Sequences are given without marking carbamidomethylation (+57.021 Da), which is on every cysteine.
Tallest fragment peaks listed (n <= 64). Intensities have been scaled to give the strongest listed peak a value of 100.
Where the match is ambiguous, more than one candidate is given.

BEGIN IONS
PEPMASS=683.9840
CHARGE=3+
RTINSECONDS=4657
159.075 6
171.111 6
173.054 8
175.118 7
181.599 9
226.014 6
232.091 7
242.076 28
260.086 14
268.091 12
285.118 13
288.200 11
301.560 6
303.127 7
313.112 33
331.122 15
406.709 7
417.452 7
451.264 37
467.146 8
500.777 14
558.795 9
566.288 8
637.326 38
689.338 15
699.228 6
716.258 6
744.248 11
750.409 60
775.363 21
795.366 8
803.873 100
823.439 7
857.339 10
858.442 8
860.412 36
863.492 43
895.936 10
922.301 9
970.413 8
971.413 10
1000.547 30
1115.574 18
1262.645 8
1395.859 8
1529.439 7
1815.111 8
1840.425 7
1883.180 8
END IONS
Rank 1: GDSALGGDDFDHLLADYIR
P(correct): 99%
Other contenders: none
Modifications: none | Formula: C89H132N24O32 | Monoisotopic mass: 2048.9439 Da | Precursor error: -6.7 ppm | Cleavage: one end was not made by the enzyme | Order not fixed by the main ion series: G1-D2, G7-D8
Explained peaks: 159.075 -> int. SA, 171.111 -> int. LG, 173.054 -> b2, 175.118 -> y1, 232.091 -> a3, 242.076 -> b3-H2O, 260.086 -> b3, 288.200 -> y2, 303.127 -> a4, 313.112 -> b4-H2O, 331.122 -> b4, 451.264 -> y3, 500.777 -> y8++, 566.288 -> y4, 637.326 -> y5, 689.338 -> y11++, 750.409 -> y6, 775.363 -> y13++, 795.366 -> y14-NH3++, 803.873 -> y14++, 860.412 -> y15++, 863.492 -> y7, 895.936 -> y16++, 1000.547 -> y8, 1115.574 -> y9, 1262.645 -> y10

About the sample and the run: Digested with trypsin. The mass spectrometer used was Orbitrap Fusion Lumos, with HCD as the fragmentation method.